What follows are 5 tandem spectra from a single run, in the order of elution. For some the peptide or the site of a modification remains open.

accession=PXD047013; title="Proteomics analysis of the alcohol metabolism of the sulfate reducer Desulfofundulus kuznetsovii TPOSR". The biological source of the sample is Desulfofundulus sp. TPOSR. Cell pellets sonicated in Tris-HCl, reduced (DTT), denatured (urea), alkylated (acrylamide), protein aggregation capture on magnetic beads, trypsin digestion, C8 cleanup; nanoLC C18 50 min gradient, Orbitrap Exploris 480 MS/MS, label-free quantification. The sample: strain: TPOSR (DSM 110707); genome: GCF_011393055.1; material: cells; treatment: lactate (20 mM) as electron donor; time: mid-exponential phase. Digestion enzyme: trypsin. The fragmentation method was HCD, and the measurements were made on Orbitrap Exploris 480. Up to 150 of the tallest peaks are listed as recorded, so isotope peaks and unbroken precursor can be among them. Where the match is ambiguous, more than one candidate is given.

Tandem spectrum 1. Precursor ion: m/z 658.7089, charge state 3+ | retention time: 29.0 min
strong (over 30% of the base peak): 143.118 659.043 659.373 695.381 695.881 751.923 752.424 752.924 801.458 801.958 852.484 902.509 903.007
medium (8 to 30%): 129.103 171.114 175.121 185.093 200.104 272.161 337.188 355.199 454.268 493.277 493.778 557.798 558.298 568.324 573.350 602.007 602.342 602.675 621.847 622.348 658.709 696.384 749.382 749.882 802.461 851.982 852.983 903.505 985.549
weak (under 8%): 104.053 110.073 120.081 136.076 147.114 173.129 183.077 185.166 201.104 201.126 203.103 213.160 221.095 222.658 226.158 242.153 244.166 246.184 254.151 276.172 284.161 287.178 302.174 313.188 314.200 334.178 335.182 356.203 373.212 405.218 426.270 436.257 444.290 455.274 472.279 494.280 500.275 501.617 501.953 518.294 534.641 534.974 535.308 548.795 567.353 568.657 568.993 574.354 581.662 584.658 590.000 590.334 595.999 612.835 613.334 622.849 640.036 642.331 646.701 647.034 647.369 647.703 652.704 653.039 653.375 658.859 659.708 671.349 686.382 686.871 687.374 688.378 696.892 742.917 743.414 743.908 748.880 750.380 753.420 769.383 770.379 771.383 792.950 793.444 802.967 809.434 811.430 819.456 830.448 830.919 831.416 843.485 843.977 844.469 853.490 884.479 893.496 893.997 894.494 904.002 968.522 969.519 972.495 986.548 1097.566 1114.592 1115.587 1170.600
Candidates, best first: none found
Measured neutral mass: 1973.105 Da

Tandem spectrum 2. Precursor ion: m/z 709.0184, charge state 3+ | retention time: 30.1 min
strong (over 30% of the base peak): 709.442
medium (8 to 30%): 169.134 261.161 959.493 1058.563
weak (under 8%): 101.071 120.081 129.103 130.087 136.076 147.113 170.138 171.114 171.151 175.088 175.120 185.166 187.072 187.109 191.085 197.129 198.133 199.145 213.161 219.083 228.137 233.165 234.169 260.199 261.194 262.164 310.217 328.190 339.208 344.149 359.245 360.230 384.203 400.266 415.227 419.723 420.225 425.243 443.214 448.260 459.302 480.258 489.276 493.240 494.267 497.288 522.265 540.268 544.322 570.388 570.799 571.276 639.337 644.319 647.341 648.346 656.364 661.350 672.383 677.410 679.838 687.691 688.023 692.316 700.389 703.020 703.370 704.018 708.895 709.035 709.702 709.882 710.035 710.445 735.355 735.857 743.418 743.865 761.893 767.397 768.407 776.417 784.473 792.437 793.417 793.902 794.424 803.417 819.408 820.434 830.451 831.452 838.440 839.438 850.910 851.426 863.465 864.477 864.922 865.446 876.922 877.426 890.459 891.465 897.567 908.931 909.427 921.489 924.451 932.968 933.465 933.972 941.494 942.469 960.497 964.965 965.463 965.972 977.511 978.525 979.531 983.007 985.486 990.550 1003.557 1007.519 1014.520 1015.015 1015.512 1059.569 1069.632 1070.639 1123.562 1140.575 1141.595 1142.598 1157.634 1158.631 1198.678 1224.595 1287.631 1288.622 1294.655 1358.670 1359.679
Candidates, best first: not identified
Measured neutral mass: 2124.033 Da

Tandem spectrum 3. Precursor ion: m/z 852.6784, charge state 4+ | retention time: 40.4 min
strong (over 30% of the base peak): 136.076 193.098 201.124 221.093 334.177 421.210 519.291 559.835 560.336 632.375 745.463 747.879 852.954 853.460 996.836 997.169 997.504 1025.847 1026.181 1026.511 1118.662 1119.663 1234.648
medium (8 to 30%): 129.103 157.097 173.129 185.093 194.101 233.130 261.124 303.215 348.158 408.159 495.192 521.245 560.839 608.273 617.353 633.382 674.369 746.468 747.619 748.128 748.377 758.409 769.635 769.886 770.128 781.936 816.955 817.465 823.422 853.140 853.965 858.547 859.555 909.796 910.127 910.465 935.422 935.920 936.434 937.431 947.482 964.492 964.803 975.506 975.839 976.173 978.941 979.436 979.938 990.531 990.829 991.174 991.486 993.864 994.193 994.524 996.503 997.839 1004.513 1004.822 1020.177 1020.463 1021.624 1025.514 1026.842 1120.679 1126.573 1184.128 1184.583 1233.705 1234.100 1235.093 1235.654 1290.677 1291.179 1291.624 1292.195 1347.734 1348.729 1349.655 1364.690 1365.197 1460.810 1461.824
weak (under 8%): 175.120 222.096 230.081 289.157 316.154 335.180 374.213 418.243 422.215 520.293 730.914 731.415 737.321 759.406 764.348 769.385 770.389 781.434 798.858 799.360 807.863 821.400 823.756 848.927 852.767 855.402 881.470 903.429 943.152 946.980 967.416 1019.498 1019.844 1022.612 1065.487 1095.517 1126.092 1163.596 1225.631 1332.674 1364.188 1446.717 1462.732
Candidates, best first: unidentified
Measured neutral mass: 3406.684 Da

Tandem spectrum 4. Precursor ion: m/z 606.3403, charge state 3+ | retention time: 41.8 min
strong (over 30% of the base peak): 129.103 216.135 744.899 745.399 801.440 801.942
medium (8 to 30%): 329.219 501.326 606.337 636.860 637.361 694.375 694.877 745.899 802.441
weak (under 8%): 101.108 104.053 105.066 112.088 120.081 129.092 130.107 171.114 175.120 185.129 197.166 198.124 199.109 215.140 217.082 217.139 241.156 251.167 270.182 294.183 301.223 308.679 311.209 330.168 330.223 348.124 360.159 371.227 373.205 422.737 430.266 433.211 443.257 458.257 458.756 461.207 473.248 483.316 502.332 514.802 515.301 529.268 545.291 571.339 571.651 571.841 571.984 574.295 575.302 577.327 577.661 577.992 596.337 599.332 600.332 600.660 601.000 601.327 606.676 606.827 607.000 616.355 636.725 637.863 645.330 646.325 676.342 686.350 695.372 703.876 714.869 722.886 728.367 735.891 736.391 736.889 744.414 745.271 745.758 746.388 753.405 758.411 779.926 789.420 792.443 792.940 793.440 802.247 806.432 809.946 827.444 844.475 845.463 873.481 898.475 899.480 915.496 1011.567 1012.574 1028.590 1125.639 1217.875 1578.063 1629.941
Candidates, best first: no reliable match
Measured neutral mass: 1815.999 Da

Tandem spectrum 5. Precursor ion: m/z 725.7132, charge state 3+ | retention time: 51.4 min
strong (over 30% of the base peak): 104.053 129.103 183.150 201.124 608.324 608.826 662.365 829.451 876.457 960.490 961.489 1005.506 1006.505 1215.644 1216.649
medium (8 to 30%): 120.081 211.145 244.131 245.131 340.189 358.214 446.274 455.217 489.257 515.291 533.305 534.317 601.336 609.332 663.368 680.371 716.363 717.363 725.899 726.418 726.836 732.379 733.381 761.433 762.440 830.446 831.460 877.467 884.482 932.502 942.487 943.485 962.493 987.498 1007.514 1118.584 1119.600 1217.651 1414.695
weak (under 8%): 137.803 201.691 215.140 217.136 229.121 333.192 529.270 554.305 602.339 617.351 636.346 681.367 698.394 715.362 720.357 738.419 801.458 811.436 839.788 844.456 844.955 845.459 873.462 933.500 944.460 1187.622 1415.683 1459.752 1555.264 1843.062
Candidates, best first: unassigned
Measured neutral mass: 2174.118 Da